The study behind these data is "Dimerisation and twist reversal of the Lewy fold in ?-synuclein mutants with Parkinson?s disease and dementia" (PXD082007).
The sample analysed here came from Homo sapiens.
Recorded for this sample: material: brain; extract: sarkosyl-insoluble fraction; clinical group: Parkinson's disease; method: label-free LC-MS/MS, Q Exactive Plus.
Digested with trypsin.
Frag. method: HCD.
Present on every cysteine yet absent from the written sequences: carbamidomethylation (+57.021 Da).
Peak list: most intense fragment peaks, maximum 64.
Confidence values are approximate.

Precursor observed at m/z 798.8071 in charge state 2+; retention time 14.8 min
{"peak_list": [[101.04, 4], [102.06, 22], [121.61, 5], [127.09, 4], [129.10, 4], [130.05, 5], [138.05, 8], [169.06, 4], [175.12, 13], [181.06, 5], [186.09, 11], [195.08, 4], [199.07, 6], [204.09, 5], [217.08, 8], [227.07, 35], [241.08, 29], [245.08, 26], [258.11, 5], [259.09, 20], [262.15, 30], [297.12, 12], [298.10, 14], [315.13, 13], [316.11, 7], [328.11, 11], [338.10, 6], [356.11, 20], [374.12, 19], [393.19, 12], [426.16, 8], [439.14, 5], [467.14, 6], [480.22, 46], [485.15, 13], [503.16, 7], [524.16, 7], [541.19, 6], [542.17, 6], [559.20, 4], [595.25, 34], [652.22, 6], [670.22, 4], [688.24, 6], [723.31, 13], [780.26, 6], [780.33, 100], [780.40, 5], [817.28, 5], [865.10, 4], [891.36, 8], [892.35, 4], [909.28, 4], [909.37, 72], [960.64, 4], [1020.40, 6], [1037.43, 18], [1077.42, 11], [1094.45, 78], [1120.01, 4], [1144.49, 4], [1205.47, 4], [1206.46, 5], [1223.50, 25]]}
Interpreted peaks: a1 102.06, y1 175.12, internal GQ 186.09, a2 217.08, b2-18 227.07, internal EE-18 241.08, b2 245.08, internal QE 258.11, internal EE 259.09, y2 262.15, internal EGQ-18 297.12, internal EEG-18 298.10, internal EGQ 315.13, internal EEG 316.11, b3-18 356.11, b3 374.12, y3 393.19, y4 480.22, b4-18 485.15, b4 503.16, b5-18 542.17, y5 595.25, b6-18 670.22, b6 688.24, y6 723.31, y7 780.33, b7 817.28, y8-18 891.36, y8-17 892.35, y8 909.37, y9-17 1020.40, y9 1037.43, y10-17 1077.42, y10 1094.45, y11-17 1206.46, y11 1223.50
Best hit: EDEEGQEGQDSMSR (0.99)
Mods: none
Intensity explained: 84%
Bonds covered: 12 of 13
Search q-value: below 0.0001
Protein: Protein unc-13 homolog A (UNC13A, Q9UPW8)
Order not shown by the fragments: E1-D2